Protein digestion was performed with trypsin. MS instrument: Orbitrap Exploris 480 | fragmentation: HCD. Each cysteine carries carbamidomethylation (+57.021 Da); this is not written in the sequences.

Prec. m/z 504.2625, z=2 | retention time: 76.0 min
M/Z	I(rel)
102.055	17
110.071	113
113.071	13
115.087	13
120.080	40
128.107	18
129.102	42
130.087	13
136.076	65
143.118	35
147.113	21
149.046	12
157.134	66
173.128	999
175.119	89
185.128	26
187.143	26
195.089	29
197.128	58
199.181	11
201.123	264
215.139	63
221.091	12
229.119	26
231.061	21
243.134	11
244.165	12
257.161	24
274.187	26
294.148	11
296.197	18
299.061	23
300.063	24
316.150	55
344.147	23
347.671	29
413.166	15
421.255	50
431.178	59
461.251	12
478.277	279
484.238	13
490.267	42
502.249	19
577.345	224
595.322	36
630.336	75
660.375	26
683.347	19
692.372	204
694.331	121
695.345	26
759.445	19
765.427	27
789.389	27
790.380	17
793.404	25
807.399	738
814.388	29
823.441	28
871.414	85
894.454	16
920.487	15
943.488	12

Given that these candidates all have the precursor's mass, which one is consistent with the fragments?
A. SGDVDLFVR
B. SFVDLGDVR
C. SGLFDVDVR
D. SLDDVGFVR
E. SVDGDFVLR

Which one? D, SLDDVGFVR.

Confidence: high
Fragment assignments:
m/z 120.080: imm F
m/z 173.128: a2
m/z 175.119: y1
m/z 201.123: b2
m/z 229.119: int LD
m/z 231.061: int DD
m/z 257.161: y2-NH3
m/z 274.187: y2
m/z 316.150: b3
m/z 344.147: int LDD
m/z 413.166: b4-H2O
m/z 421.255: y3
m/z 431.178: b4
m/z 461.251: y4-NH3
m/z 478.277: y4
m/z 577.345: y5
m/z 692.372: y6
m/z 789.389: y7-H2O
m/z 790.380: y7-NH3
m/z 807.399: y7
m/z 920.487: y8